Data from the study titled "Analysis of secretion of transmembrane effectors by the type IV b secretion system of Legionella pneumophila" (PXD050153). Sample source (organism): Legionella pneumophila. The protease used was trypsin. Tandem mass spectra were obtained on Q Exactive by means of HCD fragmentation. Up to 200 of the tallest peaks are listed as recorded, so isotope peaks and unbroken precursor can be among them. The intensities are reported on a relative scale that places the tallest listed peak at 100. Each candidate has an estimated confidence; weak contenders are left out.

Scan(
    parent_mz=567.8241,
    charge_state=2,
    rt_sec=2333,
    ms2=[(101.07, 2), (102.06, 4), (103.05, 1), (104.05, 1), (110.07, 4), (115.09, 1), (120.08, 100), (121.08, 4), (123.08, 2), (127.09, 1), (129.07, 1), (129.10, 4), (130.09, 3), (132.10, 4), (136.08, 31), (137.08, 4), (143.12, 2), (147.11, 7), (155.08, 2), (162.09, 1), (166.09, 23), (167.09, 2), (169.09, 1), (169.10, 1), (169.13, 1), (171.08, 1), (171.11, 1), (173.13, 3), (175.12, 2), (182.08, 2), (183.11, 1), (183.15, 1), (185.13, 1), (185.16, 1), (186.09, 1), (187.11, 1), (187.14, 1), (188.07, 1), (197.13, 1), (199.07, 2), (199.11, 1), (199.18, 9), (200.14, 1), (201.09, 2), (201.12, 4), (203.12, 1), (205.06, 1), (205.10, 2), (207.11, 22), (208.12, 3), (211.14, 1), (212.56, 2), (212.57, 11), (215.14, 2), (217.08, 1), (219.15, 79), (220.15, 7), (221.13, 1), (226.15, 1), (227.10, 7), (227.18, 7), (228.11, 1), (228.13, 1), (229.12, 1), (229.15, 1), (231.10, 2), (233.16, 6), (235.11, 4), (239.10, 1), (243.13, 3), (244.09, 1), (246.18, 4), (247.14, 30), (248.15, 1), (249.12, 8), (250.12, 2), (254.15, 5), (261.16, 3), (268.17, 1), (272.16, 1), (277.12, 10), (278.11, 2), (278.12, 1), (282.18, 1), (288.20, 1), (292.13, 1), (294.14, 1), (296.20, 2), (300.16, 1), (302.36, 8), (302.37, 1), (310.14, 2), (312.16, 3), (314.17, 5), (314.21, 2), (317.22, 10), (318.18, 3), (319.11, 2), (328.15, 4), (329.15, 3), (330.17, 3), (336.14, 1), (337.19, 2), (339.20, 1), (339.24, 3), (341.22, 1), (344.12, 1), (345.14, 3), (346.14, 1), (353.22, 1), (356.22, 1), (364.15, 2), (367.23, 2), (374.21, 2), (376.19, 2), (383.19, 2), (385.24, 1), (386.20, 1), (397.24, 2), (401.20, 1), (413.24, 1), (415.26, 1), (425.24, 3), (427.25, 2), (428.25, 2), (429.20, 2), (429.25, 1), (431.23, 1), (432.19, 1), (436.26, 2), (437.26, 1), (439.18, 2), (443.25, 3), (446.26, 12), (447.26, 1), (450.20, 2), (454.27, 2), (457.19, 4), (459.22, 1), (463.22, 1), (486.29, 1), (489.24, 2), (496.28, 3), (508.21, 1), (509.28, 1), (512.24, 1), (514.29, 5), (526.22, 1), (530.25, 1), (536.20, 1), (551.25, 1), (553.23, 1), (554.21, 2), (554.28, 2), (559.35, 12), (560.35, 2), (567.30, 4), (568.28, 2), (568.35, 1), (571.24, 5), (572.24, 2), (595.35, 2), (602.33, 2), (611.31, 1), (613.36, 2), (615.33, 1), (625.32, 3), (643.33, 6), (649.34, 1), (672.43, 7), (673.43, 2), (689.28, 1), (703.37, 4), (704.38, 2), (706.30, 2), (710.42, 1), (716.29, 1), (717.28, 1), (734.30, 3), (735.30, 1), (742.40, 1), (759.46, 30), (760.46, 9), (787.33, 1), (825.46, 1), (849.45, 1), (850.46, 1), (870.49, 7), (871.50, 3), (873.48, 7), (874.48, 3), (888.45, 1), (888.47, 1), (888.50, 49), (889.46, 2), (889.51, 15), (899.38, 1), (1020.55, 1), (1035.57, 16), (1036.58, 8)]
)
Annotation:
120.08  F immonium
219.15  a2
888.50  y8
759.46  y7
247.14  b2
1035.57  y9
889.51  y8 isotope
559.35  y5
446.26  y4
277.12  internal FE
317.22  y3
199.18  internal LI-CO
760.46  y7 isotope
249.12  internal FE-CO
1036.58  y9 isotope
672.43  y6
870.49  y8-H2O
227.18  internal LI
220.15  a2 isotope
147.11  y1
314.17  internal IEA
129.10  y1-H2O
246.18  y2
121.08  F immonium isotope
102.06  E immonium
201.12  internal SL
312.16  internal ESL-H2O
443.25  internal ESLI
130.09  y1-NH3
243.13  internal IE
173.13  internal SL-CO
330.17  internal ESL
871.50  y8-H2O isotope
376.19  b3
364.15  internal FES
215.14  internal IE-CO
199.07  internal ES-H2O
673.43  y6 isotope
560.35  y5 isotope
428.25  y4-H2O
143.12  internal AV-CO
296.20  internal SLI-H2O
314.21  internal SLI
427.25  internal LIEA
201.09  internal EA
248.15  b2 isotope
413.24  internal IEAV
447.26  y4 isotope
171.11  internal AV
300.16  internal EAV
229.15  y2-NH3
346.14  internal FES-H2O
183.11  internal SL-H2O
278.12  internal FE isotope
509.28  y9-H2O^2
463.22  b4
217.08  internal ES
356.22  internal LIE
429.25  y4-H2O isotope
Possible peptides:
1) VFESLIEAVK, 99%
Calculated monoisotopic mass: 1133.6332 Da | Precursor error: +0.4 ppm | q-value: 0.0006 | Order not fixed by the main ion series: none